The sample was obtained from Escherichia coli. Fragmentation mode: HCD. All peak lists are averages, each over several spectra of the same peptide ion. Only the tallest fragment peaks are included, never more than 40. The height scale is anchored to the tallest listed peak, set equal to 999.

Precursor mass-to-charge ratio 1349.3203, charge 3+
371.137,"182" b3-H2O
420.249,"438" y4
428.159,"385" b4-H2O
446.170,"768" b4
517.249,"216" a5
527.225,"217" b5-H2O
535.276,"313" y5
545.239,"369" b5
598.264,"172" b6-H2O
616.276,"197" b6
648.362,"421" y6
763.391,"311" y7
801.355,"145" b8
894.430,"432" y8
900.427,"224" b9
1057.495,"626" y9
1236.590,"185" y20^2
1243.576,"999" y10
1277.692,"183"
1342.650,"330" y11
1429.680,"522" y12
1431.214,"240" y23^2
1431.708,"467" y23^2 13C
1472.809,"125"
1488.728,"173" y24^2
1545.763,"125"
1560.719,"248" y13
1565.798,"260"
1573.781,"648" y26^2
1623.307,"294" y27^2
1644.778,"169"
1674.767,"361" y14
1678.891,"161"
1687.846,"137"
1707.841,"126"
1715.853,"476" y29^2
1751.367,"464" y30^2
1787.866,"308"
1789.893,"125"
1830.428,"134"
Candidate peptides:
1. DSWGVAGQVGLDYLINRDWLLNMSVWYMDIDTTAK	very high
PTMs: none; Calculated mass: 4044.9390 Da; Share of listed intensity explained: 85%; Bond coverage: 19 of 34; Residues the ladder does not order: D1-G4, G7-Q8, G10-L11, Y13-I15, N16-L21, T32-K35